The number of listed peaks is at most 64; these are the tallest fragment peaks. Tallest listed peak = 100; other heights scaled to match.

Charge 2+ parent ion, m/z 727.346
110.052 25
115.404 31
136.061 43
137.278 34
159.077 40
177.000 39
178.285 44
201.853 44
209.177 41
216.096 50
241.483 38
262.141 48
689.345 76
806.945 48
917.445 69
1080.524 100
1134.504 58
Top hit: TGSQYDIQDAIDK
Confidence: 90%
Formula: C61H96N16O25; Matched intensity: 46%; Protein's organism: Homo sapiens; Order not shown by the fragments: T1-G2, S3-Q4, D6-I7, Q8-I11, D12-K13
Assigned peaks: 262.141 y2; 689.345 y6; 917.445 y8; 1080.524 y9; 159.077 b2; 216.096 internal SQ

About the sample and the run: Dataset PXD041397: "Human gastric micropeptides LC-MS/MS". Species of origin: Homo sapiens. The peptides come from proteins digested with trypsin. Spectra from Orbitrap Fusion Lumos.